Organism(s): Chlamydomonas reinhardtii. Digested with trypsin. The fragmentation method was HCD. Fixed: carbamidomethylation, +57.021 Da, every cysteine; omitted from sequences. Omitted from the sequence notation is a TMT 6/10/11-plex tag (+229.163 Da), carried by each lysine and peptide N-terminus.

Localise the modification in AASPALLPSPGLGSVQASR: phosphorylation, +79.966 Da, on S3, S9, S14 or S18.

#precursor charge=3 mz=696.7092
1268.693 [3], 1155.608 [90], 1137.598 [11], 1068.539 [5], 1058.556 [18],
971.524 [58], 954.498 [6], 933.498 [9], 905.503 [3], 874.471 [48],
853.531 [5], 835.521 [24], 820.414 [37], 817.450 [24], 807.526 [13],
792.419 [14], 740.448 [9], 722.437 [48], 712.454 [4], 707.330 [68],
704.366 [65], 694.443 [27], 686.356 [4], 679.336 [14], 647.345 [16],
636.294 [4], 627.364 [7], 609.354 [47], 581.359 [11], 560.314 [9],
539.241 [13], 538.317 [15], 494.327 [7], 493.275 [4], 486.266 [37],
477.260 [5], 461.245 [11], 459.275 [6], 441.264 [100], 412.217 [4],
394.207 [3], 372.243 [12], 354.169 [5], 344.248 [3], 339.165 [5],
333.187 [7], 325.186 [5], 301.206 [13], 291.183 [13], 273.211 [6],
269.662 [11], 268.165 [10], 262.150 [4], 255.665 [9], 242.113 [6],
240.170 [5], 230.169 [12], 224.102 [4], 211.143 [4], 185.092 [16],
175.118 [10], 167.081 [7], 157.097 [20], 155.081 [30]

Take b5 at 707.330, b6 at 820.414 and y12 at 1155.608: this evidence fits S3 and not S9. y7 at 704.366, b5 at 707.330 and y12 at 1155.608 will fit S3 but will not fit S14. Agreement with y7 at 704.366, b5 at 707.330 and y12 at 1155.608 is found for S3 but not for S18. Site = S3; peptide = AAS[Phospho]PALLPSPGLGSVQASR.

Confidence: near certain, 99%
Peak assignments: 175.118 [y1 +R], 262.150 [y2 +S], 333.187 [y3 +A], 461.245 [y4 +Q], 560.314 [y5 +V], 647.345 [y6 +S], 704.366 [y7 +G], 817.450 [y8 +L], 874.471 [y9 +G], 971.524 [y10 +P], 486.266 [y10 2+], 1058.556 [y11 +S], 1155.608 [y12 +P], 1268.693 [y13 +L], 301.206 [b1 +A], 372.243 [b2 +A], 539.241 [b3 +S[Phospho]], 636.294 [b4 +P], 707.330 [b5 +A], 820.414 [b6 +L], 933.498 [b7 +L], 686.356 [y7-H2O], 954.498 [y10-NH3], 477.260 [y10-H2O 2+], 1137.598 [y12-H2O], 441.264 [b3-H3PO4], 538.317 [b4-H3PO4], 609.354 [b5-H3PO4], 722.437 [b6-H3PO4], 835.521 [b7-H3PO4], 273.211 [a1], 344.248 [a2], 679.336 [a5], 792.419 [a6], 905.503 [a7], 155.081 [internal PG], 157.097 [internal PS-CO], 167.081 [internal PS-H2O], 185.092 [internal PS], 211.143 [internal LP], 224.102 [internal SPG-H2O], 242.113 [internal SPG], 268.165 [internal PGL], 325.186 [internal PGLG], 339.165 [internal PSPG], 412.217 [internal PGLGS], 230.169 [tag ion]